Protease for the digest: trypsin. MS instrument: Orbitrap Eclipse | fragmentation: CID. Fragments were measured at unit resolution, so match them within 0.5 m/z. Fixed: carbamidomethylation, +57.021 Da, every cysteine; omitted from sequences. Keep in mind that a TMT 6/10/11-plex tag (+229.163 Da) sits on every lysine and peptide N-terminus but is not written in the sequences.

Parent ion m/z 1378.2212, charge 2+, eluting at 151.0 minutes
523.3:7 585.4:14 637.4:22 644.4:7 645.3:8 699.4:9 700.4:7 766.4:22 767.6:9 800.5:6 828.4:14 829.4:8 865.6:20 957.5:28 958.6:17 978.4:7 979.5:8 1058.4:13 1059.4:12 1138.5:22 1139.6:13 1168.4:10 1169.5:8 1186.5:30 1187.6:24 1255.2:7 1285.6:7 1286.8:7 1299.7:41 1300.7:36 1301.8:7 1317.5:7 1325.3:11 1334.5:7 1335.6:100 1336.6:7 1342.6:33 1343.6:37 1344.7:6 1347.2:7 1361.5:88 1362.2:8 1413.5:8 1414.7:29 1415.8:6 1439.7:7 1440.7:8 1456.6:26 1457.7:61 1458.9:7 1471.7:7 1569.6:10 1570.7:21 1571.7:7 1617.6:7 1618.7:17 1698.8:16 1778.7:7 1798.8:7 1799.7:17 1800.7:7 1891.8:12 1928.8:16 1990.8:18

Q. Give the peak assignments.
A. y2 523.3 | b3 585.4 | y3 637.4 | b4 699.4 | y4 766.4 | a5 800.5 | b5 828.4 | b5 13C 829.4 | y5 865.6 | b6 957.5 | b6 13C 958.6 | y6 978.4 | b7 1058.4 | y7 1138.5 | y7 13C 1139.6 | b8-H2O 1168.4 | b8 1186.5 | b8 13C 1187.6 | y8 1285.6 | y8 13C 1286.8 | b9 1299.7 | b9 13C 1300.7 | y9 1342.6 | b10 1413.5 | y10-NH3 1439.7 | y10-NH3 13C 1440.7 | y10 1456.6 | y13 1798.8

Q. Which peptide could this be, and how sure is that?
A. LLENEETQINGFCIVENFK [99%]

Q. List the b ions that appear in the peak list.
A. b3, b4, b5, b6, b7, b8, b9 and b10.